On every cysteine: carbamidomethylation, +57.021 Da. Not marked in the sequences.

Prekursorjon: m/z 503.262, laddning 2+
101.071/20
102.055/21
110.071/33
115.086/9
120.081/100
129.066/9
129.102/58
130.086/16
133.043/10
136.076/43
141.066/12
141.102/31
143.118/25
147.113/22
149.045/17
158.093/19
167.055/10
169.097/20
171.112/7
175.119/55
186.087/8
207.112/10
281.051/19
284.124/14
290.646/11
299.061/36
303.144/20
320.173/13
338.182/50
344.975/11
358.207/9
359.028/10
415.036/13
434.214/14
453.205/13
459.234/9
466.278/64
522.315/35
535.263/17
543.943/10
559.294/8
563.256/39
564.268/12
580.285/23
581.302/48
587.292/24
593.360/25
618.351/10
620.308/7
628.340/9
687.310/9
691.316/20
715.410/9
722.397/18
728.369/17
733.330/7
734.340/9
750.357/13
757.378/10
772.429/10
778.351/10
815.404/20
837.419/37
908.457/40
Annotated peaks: 175.119 is y1, 908.457 is y8, 563.256 is b6-H2O, 837.419 is y7, 522.315 is y4, 110.071 is imm. H, 141.102 is a2, 593.360 is y5, 102.055 is imm. E, 169.097 is b2, 158.093 is y1-NH3, 722.397 is y6, 284.124 is b3
Leading candidate: PADEAPIHR (high, 99%)
Formula: C43H68N14O14; Share of listed intensity explained: 28%; Backbone bonds with an ion: 6 of 8; Observed mass: 1004.509 Da; Specificity: one end was not made by the enzyme; Order not shown by the fragments: P6-H8

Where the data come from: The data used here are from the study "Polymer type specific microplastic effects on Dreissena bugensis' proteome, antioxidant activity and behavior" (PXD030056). This one is from Dreissena rostriformis bugensis. Digestion of the proteins employed trypsin. Spectra were acquired on Q Exactive HF-X.